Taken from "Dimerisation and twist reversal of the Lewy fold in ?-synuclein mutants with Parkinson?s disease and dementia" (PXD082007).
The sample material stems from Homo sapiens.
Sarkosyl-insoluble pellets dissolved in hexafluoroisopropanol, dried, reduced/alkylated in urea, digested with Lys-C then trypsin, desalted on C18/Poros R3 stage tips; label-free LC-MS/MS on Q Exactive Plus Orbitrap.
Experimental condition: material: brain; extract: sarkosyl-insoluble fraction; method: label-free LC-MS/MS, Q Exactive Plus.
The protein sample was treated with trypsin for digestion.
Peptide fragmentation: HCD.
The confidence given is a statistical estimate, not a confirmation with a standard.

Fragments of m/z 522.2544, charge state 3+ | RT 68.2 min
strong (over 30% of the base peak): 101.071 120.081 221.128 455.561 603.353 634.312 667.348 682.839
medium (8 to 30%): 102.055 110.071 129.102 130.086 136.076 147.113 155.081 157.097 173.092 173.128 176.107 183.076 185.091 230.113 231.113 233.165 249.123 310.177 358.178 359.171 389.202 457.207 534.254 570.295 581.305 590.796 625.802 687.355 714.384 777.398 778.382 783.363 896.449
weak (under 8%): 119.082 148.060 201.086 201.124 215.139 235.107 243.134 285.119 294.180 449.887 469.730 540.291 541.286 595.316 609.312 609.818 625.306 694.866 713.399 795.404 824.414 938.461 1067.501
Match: EAPSIENHFRVHE
Confidence: 99%
Modifications: none | Chemical formula: C68H101N21O22 | Calculated monoisotopic mass: 1563.7430 Da | Precursor mass error: -1.0 ppm | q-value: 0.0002 | Organism: Homo sapiens | Measured neutral mass: 1563.741 Da
Fragment assignments: a1 102.055 | Imm-H 110.071 | Imm-F 120.081 | y1 148.060 | a2 173.092 | b2-H2O 183.076 | b2 201.086 | y2 285.119 | y11^3 455.561 | y7^2 469.730 | y8^2 534.254 | y4 540.291 | y9^2 590.796 | y10-H2O^2 625.306 | y10-NH3^2 625.802 | y10^2 634.312 | y11^2 682.839 | y5 687.355 | y6 824.414 | y7 938.461 | y8 1067.501